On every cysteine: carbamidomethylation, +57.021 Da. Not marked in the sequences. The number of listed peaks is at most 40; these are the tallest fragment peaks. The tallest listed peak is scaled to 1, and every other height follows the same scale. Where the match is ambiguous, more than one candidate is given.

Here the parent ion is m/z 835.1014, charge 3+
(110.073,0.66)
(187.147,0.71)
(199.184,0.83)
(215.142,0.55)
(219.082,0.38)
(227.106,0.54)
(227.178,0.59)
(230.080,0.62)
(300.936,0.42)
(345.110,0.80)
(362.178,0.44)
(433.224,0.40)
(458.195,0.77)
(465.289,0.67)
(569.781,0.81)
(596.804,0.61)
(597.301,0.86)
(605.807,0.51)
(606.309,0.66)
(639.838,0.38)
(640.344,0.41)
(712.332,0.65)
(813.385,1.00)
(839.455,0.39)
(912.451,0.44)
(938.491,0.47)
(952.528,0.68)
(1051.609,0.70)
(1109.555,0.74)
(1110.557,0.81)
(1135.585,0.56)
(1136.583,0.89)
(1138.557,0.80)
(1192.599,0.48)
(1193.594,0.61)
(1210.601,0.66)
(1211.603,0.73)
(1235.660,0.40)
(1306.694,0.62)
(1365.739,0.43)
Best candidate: AAIFDAHLLVAQDPEVTGQIEEH
Chance of being right: 0.90
Lower-ranked matches: -
Theoretical neutral mass: 2502.2391 Da; Matched intensity: 27%; Backbone bonds with an ion: 7 of 22; Peptide ends: one end was not made by the enzyme
Fragment matches:
(110.073,0.66) Imm-H
(187.147,0.71) ?
(199.184,0.83) ?
(215.142,0.55) ?
(219.082,0.38) ?
(227.106,0.54) ?
(227.178,0.59) ?
(230.080,0.62) ?
(300.936,0.42) ?
(345.110,0.80) ?
(362.178,0.44) ?
(433.224,0.40) ?
(458.195,0.77) ?
(465.289,0.67) ?
(569.781,0.81) y10++
(596.804,0.61) ?
(597.301,0.86) ?
(605.807,0.51) ?
(606.309,0.66) ?
(639.838,0.38) ?
(640.344,0.41) ?
(712.332,0.65) y6
(813.385,1.00) y7
(839.455,0.39) b8
(912.451,0.44) y8
(938.491,0.47) ?
(952.528,0.68) b9
(1051.609,0.70) b10
(1109.555,0.74) ?
(1110.557,0.81) ?
(1135.585,0.56) ?
(1136.583,0.89) ?
(1138.557,0.80) y10
(1192.599,0.48) ?
(1193.594,0.61) ?
(1210.601,0.66) ?
(1211.603,0.73) ?
(1235.660,0.40) ?
(1306.694,0.62) ?
(1365.739,0.43) b13

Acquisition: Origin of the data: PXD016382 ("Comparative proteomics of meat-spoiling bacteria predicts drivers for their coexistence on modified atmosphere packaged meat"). Experimental condition: material: bacterial cells; medium: meat simulation medium; time: exponential growth phase. The digestion used trypsin. Fragmentation by HCD; spectra measured on Q Exactive HF-X.